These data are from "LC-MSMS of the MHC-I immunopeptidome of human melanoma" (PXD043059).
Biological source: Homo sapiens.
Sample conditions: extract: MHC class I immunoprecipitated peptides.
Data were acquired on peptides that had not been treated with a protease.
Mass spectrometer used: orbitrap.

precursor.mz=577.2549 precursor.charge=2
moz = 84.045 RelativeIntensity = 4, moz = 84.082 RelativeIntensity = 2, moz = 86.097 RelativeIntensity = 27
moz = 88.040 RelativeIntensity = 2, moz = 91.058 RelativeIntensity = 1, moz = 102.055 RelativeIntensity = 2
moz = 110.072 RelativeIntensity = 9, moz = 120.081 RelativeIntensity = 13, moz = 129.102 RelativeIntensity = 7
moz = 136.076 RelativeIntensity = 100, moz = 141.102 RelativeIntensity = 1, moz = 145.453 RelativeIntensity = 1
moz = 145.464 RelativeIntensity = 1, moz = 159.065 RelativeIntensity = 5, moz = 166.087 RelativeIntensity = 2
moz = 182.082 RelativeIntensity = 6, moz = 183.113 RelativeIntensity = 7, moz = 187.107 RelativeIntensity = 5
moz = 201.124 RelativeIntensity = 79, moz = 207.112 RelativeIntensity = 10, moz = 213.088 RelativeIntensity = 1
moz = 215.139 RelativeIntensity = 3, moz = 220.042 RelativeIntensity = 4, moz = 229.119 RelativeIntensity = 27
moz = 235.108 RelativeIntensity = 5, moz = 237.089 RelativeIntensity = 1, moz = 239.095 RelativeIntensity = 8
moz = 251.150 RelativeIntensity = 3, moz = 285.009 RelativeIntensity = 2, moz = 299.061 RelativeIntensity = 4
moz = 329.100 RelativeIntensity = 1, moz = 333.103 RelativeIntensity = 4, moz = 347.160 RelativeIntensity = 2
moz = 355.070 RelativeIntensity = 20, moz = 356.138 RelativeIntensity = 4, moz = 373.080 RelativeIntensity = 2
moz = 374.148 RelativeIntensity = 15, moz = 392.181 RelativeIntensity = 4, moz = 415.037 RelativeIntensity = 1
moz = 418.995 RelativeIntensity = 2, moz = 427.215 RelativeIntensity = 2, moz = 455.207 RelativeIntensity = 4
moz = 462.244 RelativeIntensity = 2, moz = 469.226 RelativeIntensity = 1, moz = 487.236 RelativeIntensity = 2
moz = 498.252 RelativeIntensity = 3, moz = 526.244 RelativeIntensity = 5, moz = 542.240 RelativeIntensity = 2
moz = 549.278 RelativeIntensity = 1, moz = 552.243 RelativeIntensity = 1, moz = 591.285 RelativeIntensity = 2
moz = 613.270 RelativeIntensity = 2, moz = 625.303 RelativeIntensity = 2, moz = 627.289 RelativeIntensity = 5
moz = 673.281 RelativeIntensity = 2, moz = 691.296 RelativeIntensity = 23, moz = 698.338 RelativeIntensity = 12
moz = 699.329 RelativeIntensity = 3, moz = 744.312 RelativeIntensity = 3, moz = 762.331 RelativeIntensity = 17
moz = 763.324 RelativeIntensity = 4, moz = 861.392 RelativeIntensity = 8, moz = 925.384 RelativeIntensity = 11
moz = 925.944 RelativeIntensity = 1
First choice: DLYAGM[Oxidation]LHSM (very strong, 99%)
Mods: oxidation on M6
Theoretical neutral mass: 1152.4944 Da
Error: +0.8 ppm
Bond coverage: 6 of 9
Source protein: Holliday junction recognition protein (HJURP, Q8NCD3)
Residues the ladder does not order: D1-L2, G5-M6, S9-M10
Marked peaks: imm L/I 86.097, a1 88.040, imm H 110.072, imm Y 136.076, a2 201.124, internal-YA-CO 207.112, b2 229.119, internal-YA 235.108, y2 237.089, internal-LH 251.150, y3-H2O 356.138, y3 374.148, b3 392.181, internal-GM[Oxidation]LH 455.207, y4-H2O 469.226, y4 487.236, y6-CH4SO 627.289, y6-H2O 673.281, y6 691.296, y7-H2O 744.312, y7 762.331, y8-CH4SO 861.392, y8 925.384